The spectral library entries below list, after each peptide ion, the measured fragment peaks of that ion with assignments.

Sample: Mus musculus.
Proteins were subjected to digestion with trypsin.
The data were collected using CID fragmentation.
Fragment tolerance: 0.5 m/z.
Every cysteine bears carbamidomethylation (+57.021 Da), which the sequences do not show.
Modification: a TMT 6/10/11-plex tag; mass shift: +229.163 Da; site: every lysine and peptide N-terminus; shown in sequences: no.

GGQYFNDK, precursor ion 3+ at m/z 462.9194
(136.11, 3) <immonium Y>
(230.17, 7)
(248.16, 2)
(262.18, 5)
(294.43, 4)
(303.31, 33) <y3 2+>
(318.14, 13) <b4 2+>
(324.82, 2)
(354.94, 3)
(367.66, 2)
(368.30, 29)
(375.81, 2)
(376.51, 43) <y4 2+>
(377.66, 19)
(383.12, 2)
(389.34, 4)
(391.18, 4)
(391.82, 100) <b5 2+>
(398.93, 2)
(406.19, 2)
(421.78, 3)
(425.22, 4)
(426.18, 2)
(427.73, 16)
(431.14, 13)
(433.92, 3)
(435.02, 4)
(436.58, 12)
(440.31, 3)
(441.35, 8)
(442.15, 4)
(443.03, 4)
(445.38, 19)
(447.62, 2)
(448.67, 33) <b6 2+>
(449.68, 20)
(451.38, 25)
(453.56, 6)
(454.36, 8)
(455.49, 2)
(456.93, 72) <parent-H2O 3+>
(457.68, 3)
(472.15, 15) <b3>
(473.16, 4)
(491.45, 42)
(497.48, 4)
(506.34, 25) <b7 2+>
(525.19, 3)
(539.99, 2)
(587.27, 4) <y3-H2O>
(588.14, 23) <y3-NH3>
(589.15, 6) <y3-NH3 isotope>
(604.34, 3)
(605.23, 51) <y3>
(606.26, 9) <y3 isotope>
(634.56, 6)
(635.22, 58) <b4>
(636.20, 16) <b4 isotope>
(637.25, 2)
(694.19, 3)
(735.24, 7)
(767.25, 2)
(782.23, 14) <b5>
(783.26, 5) <b5 isotope>
Match probability: 98%

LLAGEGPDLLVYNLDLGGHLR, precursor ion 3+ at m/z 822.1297
(390.95, 9)
(425.23, 9) <y3>
(456.11, 16) <b2>
(482.15, 13) <y4>
(482.96, 11)
(491.63, 22)
(497.93, 9)
(504.66, 10)
(506.02, 15)
(527.23, 22) <b3>
(539.15, 67) <y5>
(540.26, 8) <y5 isotope>
(548.30, 99) <b9 2+>
(579.12, 21) <y10 2+>
(604.82, 100) <b10 2+>
(629.02, 12) <y11 2+>
(652.20, 51) <y6>
(653.20, 9) <y6 isotope>
(654.29, 59) <b11 2+>
(676.18, 12)
(707.78, 11)
(713.20, 42) <b5>
(714.14, 11) <b5 isotope>
(735.89, 11) <b12 2+>
(767.24, 64) <y7>
(768.37, 19) <y7 isotope>
(770.36, 35) <b6>
(800.53, 11)
(804.21, 8)
(807.28, 10)
(810.03, 9)
(814.24, 8)
(816.06, 15) <parent-H2O 3+>
(849.50, 62) <b14 2+>
(876.31, 7) <y16 2+>
(877.13, 9)
(880.26, 47) <y8>
(898.16, 12)
(905.93, 19)
(914.85, 28)
(928.45, 16)
(971.25, 17)
(977.34, 8) <y9-NH3>
(982.26, 69) <b8>
(983.34, 26) <b8 isotope>
(985.43, 8)
(993.56, 7)
(994.44, 75) <y9>
(995.67, 14)
(1088.90, 24) <b19 2+>
(1095.69, 69)
(1099.62, 16)
(1140.36, 11) <y10-NH3>
(1145.63, 33) <b20 2+>
(1157.36, 95) <y10>
(1158.35, 42) <y10 isotope>
(1208.45, 41) <b10>
(1209.48, 17) <b10 isotope>
(1256.38, 32) <y11>
(1257.39, 19) <y11 isotope>
(1307.50, 45) <b11>
(1308.62, 18) <b11 isotope>
(1370.42, 8)
(1470.49, 8) <b12>
Match probability: 99%

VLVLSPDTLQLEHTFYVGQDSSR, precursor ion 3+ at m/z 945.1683
(349.03, 27) <y3>
(442.10, 20) <b2>
(528.02, 28)
(541.16, 33) <b3>
(599.71, 21)
(639.94, 28)
(649.02, 79) <y6>
(654.14, 28) <b4>
(700.95, 20)
(729.26, 27)
(741.12, 51) <b5>
(742.15, 30) <b5 isotope>
(747.98, 27) <y7>
(837.98, 57) <b13 2+>
(872.82, 21)
(888.71, 58) <b14 2+>
(894.12, 20) <y8-NH3>
(899.88, 25)
(901.30, 21)
(910.09, 22)
(910.98, 42) <y8>
(912.04, 22) <y8 isotope>
(915.73, 47)
(918.34, 38)
(919.20, 100)
(923.80, 31)
(924.73, 78)
(925.67, 25)
(926.65, 31)
(928.01, 23)
(928.76, 30)
(930.81, 35)
(931.95, 31)
(933.10, 66)
(933.83, 35)
(936.68, 37)
(939.28, 63) <parent-H2O 3+>
(953.28, 44) <b7>
(975.65, 27)
(986.35, 23)
(987.30, 22)
(1029.37, 38)
(1043.44, 52) <b16 2+>
(1044.16, 24)
(1046.49, 28)
(1054.42, 20) <b8>
(1055.30, 20)
(1058.12, 49) <y9>
(1061.70, 27)
(1079.64, 22)
(1090.90, 45) <y19 2+>
(1093.11, 68) <b17 2+>
(1093.93, 20)
(1159.36, 51) <y10>
(1160.17, 34) <y10 isotope>
(1168.18, 20)
(1202.40, 20)
(1243.27, 43) <b20 2+>
(1253.59, 57) <y22 2+>
(1264.28, 29)
(1296.41, 47) <y11>
(1297.48, 24) <y11 isotope>
(1538.57, 27) <y13>
(1539.50, 29) <y13 isotope>
Match probability: 99%